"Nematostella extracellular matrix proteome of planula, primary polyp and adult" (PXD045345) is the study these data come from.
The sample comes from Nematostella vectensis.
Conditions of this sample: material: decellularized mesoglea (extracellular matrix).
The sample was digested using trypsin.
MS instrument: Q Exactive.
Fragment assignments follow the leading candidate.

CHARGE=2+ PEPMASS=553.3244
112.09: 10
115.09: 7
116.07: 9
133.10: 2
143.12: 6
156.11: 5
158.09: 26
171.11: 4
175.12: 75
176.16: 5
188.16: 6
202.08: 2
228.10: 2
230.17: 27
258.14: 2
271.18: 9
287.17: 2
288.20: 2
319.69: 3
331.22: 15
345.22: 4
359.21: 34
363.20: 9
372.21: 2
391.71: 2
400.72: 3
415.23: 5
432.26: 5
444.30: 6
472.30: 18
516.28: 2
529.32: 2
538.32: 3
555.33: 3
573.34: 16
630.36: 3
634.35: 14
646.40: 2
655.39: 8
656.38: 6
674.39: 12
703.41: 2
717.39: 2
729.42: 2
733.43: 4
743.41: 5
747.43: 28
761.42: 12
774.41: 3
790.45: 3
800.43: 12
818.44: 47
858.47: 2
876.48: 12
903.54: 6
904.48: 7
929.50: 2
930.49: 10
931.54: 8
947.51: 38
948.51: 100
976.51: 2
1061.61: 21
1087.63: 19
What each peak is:
175.12	y1
288.20	y2
345.22	y3
432.26	y4
634.35	y6
747.43	y7
359.21	b1
472.30	b2
573.34	b3
674.39	b4
761.42	b5
818.44	b6
931.54	b7
158.09	y1-NH3
271.18	y2-NH3
415.23	y4-NH3
516.28	y5-NH3
729.42	y7-H2O
555.33	b3-H2O
656.38	b4-H2O
743.41	b5-H2O
800.43	b6-H2O
331.22	a1
444.30	a2
646.40	a4
733.43	a5
790.45	a6
143.12	GL-CO internal
171.11	GL internal
258.14	SGL internal
112.09	imm. R-NH3
230.17	intact tag
Putative peptide: [TMT6plex]-EITTSGLR (99%)
Elemental formula: C44[13C]4H85N12[15N]O16
Calculated mass: 1104.6342 Da
Precursor error: +0.1 ppm
Matched intensity: 58%
Backbone bonds with an ion: 7 of 7
Residues the ladder does not order: none